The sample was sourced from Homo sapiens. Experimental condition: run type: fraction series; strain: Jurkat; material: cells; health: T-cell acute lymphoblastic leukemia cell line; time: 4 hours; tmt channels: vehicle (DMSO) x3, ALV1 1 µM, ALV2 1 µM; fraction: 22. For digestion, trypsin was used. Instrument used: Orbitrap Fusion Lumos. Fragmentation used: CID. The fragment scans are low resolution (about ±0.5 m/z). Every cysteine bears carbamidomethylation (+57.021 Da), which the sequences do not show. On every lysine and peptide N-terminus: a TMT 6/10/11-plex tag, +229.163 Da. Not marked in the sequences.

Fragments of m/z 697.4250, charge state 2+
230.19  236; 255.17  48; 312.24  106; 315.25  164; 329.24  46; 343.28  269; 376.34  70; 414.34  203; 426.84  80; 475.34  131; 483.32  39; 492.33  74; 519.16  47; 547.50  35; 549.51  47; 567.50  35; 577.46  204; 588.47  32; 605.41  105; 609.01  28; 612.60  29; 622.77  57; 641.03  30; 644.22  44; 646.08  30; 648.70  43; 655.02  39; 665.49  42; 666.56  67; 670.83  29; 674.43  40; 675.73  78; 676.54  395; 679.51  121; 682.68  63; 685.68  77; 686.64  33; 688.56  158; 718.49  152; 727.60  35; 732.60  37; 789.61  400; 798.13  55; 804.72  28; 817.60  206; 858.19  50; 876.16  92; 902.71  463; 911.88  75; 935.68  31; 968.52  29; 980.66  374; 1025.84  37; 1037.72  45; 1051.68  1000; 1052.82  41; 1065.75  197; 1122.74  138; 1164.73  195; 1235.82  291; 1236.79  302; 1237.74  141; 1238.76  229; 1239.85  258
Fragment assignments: y3 (329.24); y4 (492.33); y5 (605.41); y6 (718.49); y7 (817.60); y8 (980.66); y9 (1051.68); b1 (343.28); b2 (414.34); b3 (577.46); b4 (676.54); b5 (789.61); b6 (902.71); b7 (1065.75); b8 (1122.74); y2-NH3 (255.17); y3-NH3 (312.24); y4-NH3 (475.34); y5-NH3 (588.47); a1 (315.25); a3 (549.51); a7 (1037.72); precursor-H2O++ (688.56); y9 M+1 (1052.82)
Peptide: IAYVLLYGPR
Est. probability: 0.99
Mods: only the fixed ones
Chemical formula: C65[13C]4H109N14[15N]O15
Calculated mass: 1392.8332 Da
Precursor error: +1.6 ppm
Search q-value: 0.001
Source protein: Ubiquitin carboxyl-terminal hydrolase 14 (USP14, P54578)
Protein positions: 474-483
Species: Homo sapiens
Precursor neutral mass: 1392.835 Da
Termini: one end was not made by the enzyme